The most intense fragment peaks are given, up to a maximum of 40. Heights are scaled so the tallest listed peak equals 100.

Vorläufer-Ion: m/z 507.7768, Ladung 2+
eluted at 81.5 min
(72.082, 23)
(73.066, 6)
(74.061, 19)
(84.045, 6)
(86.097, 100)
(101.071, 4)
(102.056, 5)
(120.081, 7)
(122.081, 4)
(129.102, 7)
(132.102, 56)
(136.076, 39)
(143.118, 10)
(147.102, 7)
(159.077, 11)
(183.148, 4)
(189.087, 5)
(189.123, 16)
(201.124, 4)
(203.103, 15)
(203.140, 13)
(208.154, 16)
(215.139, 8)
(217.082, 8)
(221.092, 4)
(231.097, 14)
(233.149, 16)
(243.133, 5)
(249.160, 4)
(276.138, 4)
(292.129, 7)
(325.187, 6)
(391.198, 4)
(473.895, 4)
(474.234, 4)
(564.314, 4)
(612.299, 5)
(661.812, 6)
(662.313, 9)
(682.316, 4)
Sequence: TEPINGLSAL 90%
Modifications: none
Chemical formula: C44H75N11O16
Monoisotopic mass: 1013.5393 Da
Mass error: -0.3 ppm
Backbone bonds with an ion: 4 of 9
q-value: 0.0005
Protein's organism: Homo sapiens
Neutral mass: 1013.539 Da
Annotated peaks: a1+ (74.06), imm. E-H2O (84.05), imm. L/I (86.10), imm. E (102.06), y1+ (132.10), int(SA) (159.08), int(LS) (201.12), a2+ (203.10), y2+ (203.14), b2+ (231.10), int(PIN) (325.19), b6+ (612.30)

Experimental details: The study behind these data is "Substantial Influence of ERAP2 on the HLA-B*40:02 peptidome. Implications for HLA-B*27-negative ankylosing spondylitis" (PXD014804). Sample source (organism): Homo sapiens. Experimental condition: strain: HMy2.C1R transfected with HLA-B*40:02; material: B lymphoblastoid cells; extract: HLA class I-bound peptides (W6/32 immunoaffinity, acid elution). Protease digestion: not performed. Spectra were acquired by HCD fragmentation; the instrument was Q Exactive.